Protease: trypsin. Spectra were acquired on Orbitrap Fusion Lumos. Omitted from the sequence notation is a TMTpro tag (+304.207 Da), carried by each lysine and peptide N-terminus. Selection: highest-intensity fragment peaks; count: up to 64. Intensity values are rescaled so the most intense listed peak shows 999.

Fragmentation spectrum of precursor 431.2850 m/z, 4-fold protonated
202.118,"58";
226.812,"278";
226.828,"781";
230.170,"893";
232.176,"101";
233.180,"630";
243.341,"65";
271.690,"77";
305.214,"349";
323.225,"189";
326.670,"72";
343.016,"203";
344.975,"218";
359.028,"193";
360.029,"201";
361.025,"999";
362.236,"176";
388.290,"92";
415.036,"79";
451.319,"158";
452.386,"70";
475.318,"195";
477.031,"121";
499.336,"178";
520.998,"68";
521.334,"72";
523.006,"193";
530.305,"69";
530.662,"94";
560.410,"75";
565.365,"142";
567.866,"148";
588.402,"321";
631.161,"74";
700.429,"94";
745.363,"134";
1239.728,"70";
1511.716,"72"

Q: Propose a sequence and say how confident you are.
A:
* GLIHKNK, probability 99%

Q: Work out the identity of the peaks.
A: 305.214 -> whole tag | 588.402 -> b3 | 475.318 -> b2 | 499.336 -> y3^2 | 362.236 -> b1 | 451.319 -> y1 | 567.866 -> y4^2 | 565.365 -> y2 | 560.410 -> a3

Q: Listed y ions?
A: y1, y2, y3 and y4.

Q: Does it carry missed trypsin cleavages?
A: The sequence shows 1: after K5.

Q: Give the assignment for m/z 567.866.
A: The identity of the m/z 567.866 peak is y4^2: the last 4 residues (HKNK), charge 2+.

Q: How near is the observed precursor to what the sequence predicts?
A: Theory gives m/z 431.2856; the error is then -1.4 ppm.